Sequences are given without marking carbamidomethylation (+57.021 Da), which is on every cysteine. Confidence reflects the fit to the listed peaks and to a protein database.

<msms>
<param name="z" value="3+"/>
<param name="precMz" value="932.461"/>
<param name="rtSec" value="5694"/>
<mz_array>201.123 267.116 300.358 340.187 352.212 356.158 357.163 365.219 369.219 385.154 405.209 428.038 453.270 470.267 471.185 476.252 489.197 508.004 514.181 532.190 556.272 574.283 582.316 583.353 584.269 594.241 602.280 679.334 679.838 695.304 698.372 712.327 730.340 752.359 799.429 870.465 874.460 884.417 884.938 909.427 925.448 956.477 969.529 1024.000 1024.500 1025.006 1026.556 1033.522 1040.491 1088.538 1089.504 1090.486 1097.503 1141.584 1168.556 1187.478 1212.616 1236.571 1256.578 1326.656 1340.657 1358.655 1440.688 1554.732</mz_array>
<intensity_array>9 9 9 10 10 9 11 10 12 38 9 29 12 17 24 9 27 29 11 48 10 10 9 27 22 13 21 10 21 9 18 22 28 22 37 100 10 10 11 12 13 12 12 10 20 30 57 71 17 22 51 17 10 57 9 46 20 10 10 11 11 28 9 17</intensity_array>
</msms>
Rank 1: SGTQDIQPGPLFNNNADGVATDITSTR(+6.02)
Confidence: 0.99
PTMs: a heavy SILAC label on R27
Molecular formula: C110[13C]6H185N35O45
Theoretical neutral mass: 2794.3465 Da
Backbone bonds with an ion: 17 of 26
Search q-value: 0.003
Protein match: Zinc finger CCCH-type antiviral protein 1 (ZC3HAV1, Q7Z2W4)
Residues: 417-443
Protein's organism: Homo sapiens
Observed mass: 2794.361 Da
Order taken from the database: S1-D5, P8-G9, P10-F12, S25-R27
Ions assigned:
mz,ion
870.465,y8
1033.522,y20²⁺
1026.556,y10
1141.584,y11
799.429,y7
1025.006,y20-NH3²⁺
730.340,b7
489.197,b5
583.353,y5
471.185,b5-H2O
712.327,b7-H2O
584.269,b6-H2O
1088.538,y21-H2O²⁺
602.280,b6
1212.616,y12
1024.500,y20-H2O²⁺
698.372,y6
470.267,y4
1554.732,y15
369.219,y3
969.529,y9
956.477,y18²⁺
1326.656,y13
365.219,internal-PGPL
574.283,a6
884.417,b9
1440.688,y14
356.158,b4-H2O

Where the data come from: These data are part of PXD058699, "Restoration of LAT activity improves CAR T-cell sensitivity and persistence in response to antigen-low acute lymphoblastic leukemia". The sample was sourced from Homo sapiens. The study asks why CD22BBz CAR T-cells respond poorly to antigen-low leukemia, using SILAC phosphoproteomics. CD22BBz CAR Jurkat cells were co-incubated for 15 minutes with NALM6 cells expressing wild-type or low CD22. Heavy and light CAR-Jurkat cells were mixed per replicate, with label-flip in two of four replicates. Conditions of this sample: strain: Jurkat (CD22BBz CAR clone) co-incubated with NALM6; material: cells; time: 15 min co-incubation; extract: phosphopeptides (TiO2 and Fe-NTA enrichment); fraction: high pH fraction 11. The digesting enzyme was trypsin. These are HCD spectra acquired on Q Exactive HF-X.